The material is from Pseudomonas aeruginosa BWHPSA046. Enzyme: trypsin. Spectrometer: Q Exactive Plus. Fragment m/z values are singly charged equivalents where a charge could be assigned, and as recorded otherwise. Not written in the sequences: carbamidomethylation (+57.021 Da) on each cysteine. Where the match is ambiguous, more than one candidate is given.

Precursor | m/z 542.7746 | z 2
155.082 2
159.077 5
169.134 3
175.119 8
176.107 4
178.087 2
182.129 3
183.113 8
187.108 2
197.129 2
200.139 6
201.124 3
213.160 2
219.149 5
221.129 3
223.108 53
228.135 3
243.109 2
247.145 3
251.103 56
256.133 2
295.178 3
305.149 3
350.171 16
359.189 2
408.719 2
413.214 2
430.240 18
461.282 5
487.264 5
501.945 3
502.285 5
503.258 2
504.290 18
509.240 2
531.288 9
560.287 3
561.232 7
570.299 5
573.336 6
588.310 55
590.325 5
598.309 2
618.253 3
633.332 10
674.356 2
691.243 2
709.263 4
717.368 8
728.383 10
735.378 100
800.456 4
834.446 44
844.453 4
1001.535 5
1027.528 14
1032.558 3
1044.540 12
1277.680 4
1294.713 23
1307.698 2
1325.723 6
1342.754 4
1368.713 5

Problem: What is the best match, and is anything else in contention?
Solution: SYVFGTPSAR (99%)

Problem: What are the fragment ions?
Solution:
int(GT) 159.08
y(1) 175.12
int(VF-CO) 219.15
a(2) 223.11
int(VF) 247.15
b(2) 251.10
b(3) 350.17
y(7)-H2O(2+) 359.19
y(8)-H2O(2+) 408.72
y(4)-NH3 413.21
y(4) 430.24
y(5) 531.29
y(6)-H2O 570.30
y(6) 588.31
y(7)-H2O 717.37
y(7) 735.38
y(8) 834.45

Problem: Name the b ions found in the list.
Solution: b2 and b3.

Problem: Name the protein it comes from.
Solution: Aminopeptidase P family protein (pepQ, A0A072ZEM5), residues 269 to 278 (shared; other genes: 3).

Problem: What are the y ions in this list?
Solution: y1, y4, y5, y6, y7 and y8.